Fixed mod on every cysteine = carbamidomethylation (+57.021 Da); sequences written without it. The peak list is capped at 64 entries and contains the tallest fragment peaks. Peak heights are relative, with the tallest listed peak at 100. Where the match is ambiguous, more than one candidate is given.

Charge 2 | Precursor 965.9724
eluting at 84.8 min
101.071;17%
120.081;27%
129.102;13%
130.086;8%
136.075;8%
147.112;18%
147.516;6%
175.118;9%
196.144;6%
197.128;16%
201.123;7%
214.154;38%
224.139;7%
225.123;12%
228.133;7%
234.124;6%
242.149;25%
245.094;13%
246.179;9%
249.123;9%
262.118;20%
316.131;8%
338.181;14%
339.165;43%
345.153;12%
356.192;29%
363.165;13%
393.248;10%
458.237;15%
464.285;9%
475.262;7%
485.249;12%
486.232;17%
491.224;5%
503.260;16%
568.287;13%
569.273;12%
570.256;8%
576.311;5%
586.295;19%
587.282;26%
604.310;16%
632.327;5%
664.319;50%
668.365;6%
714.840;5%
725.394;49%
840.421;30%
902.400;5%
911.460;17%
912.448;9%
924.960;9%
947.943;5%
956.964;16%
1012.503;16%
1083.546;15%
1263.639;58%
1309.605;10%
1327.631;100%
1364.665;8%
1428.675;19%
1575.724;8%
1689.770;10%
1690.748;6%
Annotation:
101.071	a1+
120.081	Imm-F
129.102	y1-H2O+
130.086	y1-NH3+
147.112	y1+
214.154	a2+
224.139	b2-H2O+
225.123	b2-NH3+
228.133	int(IN)
234.124	int(NF-CO)
242.149	b2+
245.094	int(PM[+15.9949])
246.179	y2+
249.123	int(FT)
262.118	int(NF)
316.131	int(PM[+15.9949]A)
338.181	b3-H2O+
339.165	b3-NH3+
345.153	int(NFT-H2O)
356.192	b3+
363.165	int(NFT)
393.248	y3+
464.285	y4+
475.262	a4+
485.249	b4-H2O+
486.232	b4-NH3+
503.260	b4+
576.311	a5+
586.295	b5-H2O+
587.282	b5-NH3+
604.310	b5+
664.319	y13++
714.840	y14++
725.394	y7+
840.421	y8+
902.400	b8-NH3+
911.460	y9+
956.964	p-H2O++
1012.503	y10+
1083.546	y11+
1263.639	y13-CH4SO+
1309.605	y13-H2O+
1327.631	y13+
1428.675	y14+
1689.770	y16+
Candidates, best first: {"QINFTPM[+15.9949]ATAN[+0.9840]GGFAFVK": 0.95}
Mass error: +0.4 ppm
Explained intensity: 85%
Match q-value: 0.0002
Source protein: Bet v I/Major latex protein domain-containing protein (AXG93_4776s1240, A0A176VSE8)
Protein positions: 37-54
Protein's organism: Marchantia polymorpha

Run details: Sample organism: Marchantia polymorpha. Sample conditions: run type: fraction series; material: thallus with rhizoids; pooled conditions: Tak-1, Tak-2, Mpfer-1, Mpmri-1; extract: strong cation exchange fractionation; fraction: SCX fraction 6. Protein digestion was performed with trypsin. Instrument used: Q Exactive Plus. Fragmentation used: HCD.